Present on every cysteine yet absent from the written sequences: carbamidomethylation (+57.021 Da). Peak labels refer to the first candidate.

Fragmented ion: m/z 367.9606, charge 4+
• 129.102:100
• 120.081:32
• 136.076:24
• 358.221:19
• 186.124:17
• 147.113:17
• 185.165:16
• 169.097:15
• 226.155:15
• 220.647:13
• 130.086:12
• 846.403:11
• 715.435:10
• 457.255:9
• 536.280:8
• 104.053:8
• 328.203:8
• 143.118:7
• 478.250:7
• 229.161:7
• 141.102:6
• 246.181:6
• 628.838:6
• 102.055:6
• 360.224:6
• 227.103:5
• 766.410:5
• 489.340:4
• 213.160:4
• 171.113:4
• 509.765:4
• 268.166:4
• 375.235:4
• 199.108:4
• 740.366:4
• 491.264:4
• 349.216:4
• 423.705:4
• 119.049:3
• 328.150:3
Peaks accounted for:
| m/z | ion |
|---|---|
| 147.113 | y1 |
| 246.181 | y2 |
| 360.224 | y3 |
| 491.264 | y4 |
| 846.403 | y7 |
| 423.705 | y7++ |
| 536.280 | y9++ |
| 628.838 | y11++ |
| 457.255 | y12+++ |
| 213.160 | b2 |
| 129.102 | y1-H2O |
| 130.086 | y1-NH3 |
| 185.165 | a2 |
| 102.055 | immonium E |
| 104.053 | immonium M |
Interpretation: VLGKPKPEEMNVK (99%)
Formula: C65H113N17O19S; Explained intensity: 48%; Backbone bonds with an ion: 8 of 12; Protein's organism: Homo sapiens; Neutral mass: 1467.813 Da; Order not fixed by the main ion series: G3-K4, P5-K6, P7-E9

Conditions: This sample is of Homo sapiens origin. Recorded for this sample: strain: K562; material: nuclear fraction; extract: total protein; method: nanoLC-MS/MS Q Exactive Plus, data-dependent. Protease for the digest: trypsin. Frag. method: HCD.